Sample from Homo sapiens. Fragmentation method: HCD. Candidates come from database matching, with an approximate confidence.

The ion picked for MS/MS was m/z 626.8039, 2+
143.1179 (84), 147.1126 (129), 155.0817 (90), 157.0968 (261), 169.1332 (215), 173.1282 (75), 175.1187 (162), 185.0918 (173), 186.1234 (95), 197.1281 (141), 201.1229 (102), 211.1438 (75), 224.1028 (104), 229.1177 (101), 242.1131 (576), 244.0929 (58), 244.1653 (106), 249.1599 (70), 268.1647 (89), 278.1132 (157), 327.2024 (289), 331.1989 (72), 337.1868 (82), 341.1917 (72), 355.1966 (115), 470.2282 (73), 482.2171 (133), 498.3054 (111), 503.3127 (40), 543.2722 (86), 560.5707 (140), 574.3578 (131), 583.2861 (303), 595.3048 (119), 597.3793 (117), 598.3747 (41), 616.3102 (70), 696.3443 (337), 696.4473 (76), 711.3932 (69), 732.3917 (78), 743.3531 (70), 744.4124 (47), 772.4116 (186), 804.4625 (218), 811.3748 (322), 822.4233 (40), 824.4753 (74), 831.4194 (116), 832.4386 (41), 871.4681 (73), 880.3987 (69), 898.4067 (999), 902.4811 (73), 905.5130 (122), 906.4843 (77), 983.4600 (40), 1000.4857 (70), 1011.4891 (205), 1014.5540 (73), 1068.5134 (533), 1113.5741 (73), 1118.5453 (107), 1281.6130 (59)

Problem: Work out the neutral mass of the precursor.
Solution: 1251.593 Da. Working: subtract the proton mass 1.00728 from the m/z, then multiply by 2.

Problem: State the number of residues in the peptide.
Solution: 11 residues long.

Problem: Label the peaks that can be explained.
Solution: 175.1187: y_1 +R, 482.2171: y_3 +FC[+57.0215], 595.3048: y_4 +I, 696.3443: y_5 +T, 811.3748: y_6 +D, 898.4067: y_7 +S, 1011.4891: y_8 +L, 1068.5134: y_9 +G, 583.2861: y_10++ +P, 185.0918: b_2 +SP, 242.1131: b_3 +G, 355.1966: b_4 +L, 880.3987: y_7-H2O, 224.1028: b_3-H2O, 337.1868: b_4-H2O, 157.0968: a_2, 327.2024: a_4, 155.0817: PG internal, 173.1282: LS-CO internal, 201.1229: LS internal, 268.1647: PGL internal

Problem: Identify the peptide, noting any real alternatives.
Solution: SPGLSDTIFC[+57.0215]R
Posterior probability: 0.99

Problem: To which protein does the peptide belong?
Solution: Ubiquitin carboxyl-terminal hydrolase MINDY-3 (MINDY3, Q9H8M7), residues 18 to 28.

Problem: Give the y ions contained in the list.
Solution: y1, y3, y4, y5, y6, y7, y8, y9 and y10.

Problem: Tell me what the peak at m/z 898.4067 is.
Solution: m/z 898.4067 represents y_7, namely the last 7 residues (SDTIFCR), charge 1+.

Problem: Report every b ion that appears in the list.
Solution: b2, b3 and b4.